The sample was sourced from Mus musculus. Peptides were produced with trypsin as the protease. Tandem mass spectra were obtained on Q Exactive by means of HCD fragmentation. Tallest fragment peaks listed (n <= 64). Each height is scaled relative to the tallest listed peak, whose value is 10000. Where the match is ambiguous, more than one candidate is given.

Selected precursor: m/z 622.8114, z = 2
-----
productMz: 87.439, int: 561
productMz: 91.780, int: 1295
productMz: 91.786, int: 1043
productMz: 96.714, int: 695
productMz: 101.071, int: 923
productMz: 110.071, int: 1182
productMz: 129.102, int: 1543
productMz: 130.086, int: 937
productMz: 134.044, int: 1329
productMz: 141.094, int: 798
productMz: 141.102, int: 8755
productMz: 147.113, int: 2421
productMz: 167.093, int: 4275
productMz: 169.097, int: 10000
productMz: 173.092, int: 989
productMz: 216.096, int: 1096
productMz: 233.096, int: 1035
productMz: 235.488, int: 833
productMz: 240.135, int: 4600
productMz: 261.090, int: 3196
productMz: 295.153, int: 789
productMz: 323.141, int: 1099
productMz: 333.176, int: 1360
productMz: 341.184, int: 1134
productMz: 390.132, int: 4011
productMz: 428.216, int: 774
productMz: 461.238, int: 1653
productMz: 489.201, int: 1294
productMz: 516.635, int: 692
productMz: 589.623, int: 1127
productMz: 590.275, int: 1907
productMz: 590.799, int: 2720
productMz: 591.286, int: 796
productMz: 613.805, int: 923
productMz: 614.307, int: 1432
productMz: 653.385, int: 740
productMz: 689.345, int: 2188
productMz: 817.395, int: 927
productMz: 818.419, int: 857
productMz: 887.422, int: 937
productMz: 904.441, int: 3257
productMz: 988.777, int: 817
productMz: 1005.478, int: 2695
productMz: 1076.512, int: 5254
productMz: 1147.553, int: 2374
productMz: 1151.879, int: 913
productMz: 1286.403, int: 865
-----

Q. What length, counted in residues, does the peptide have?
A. It contains 13 residues.

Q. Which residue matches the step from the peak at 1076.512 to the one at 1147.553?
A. The spacing comes out at 71.041. That corresponds to alanine (A), residue mass 71.037.

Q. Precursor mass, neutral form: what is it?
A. 1243.608 Da, where the mass equals 2 times (m/z − 1.00728).

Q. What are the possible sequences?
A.
  PAATSQVEGAGEK, confident, 99%

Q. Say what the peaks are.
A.
| m/z | ion |
|---|---|
| 147.113 | y_1 |
| 333.176 | y_3 |
| 461.238 | y_5 |
| 590.275 | y_6 |
| 689.345 | y_7 |
| 817.395 | y_8 |
| 904.441 | y_9 |
| 1005.478 | y_10 |
| 1076.512 | y_11 |
| 1147.553 | y_12 |
| 169.097 | b_2 |
| 240.135 | b_3 |
| 341.184 | b_4 |
| 428.216 | b_5 |
| 129.102 | y_1-H2O |
| 130.086 | y_1-NH3 |
| 887.422 | y_9-NH3 |
| 141.102 | a_2 |
| 613.805 | parent-H2O++ |
| 614.307 | parent-NH3++ |
| 173.092 | internal AT |
| 216.096 | internal SQ |
| 101.071 | imm Q |

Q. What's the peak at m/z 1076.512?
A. The ion y_11 accounts for m/z 1076.512: the last 11 residues (ATSQVEGAGEK), charge 1+.